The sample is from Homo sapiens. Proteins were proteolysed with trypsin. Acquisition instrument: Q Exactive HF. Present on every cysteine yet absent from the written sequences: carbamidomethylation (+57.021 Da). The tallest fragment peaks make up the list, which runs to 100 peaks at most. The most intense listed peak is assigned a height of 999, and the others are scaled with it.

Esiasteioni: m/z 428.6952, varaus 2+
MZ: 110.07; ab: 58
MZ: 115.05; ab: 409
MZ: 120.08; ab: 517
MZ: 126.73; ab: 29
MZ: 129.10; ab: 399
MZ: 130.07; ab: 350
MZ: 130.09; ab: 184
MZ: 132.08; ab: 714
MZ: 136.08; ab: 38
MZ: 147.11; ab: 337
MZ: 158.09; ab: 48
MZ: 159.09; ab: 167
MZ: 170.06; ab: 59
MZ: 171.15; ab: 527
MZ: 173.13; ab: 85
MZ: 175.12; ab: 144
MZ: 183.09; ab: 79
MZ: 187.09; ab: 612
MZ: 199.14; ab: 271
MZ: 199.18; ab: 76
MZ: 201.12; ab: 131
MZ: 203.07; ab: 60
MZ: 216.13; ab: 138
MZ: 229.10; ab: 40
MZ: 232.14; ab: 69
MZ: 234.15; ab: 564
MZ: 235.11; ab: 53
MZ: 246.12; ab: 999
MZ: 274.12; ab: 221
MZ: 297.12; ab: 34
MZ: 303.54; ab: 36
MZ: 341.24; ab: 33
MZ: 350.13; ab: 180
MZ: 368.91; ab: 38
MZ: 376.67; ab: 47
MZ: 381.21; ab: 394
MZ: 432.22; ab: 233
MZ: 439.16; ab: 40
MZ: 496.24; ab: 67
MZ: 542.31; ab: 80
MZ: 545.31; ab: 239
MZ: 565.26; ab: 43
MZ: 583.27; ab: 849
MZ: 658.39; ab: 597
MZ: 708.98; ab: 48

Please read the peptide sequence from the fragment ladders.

Charge 2+ and m/z 428.6952 put the neutral mass of the precursor at 855.376 Da.

In the y series, reading runs from the C-terminus and begins at water plus a proton (19.018):
y1 147.11: +128.09 = K
y2 234.15: +87.04 = S
y3 381.21: +147.06 = F
y4 496.24: +115.03 = D
y5 583.27: +87.03 = S
Whole peptide (MH+) minus the last y ion: 273.11 = a gap that could be C(+57.02) + L/I, or S + W

What the steps support is [273.11]SDFSK; they leave the rest open.

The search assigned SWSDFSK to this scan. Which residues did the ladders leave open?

Gap 273.11 -> SW (273.111)
Total: 855.376 Da calculated, 855.376 Da from the precursor.

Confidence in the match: secure, 99%
Assignments: 147.11 y1; 234.15 y2; 381.21 y3; 496.24 y4; 583.27 y5; 274.12 b2; 129.10 y1-H2O; 130.09 y1-NH3; 216.13 y2-H2O; 565.26 y5-H2O; 376.67 y6-NH3++; 246.12 a2; 203.07 internal SD; 235.11 internal FS; 350.13 internal SDF; 120.08 Imm-F; 159.09 Imm-W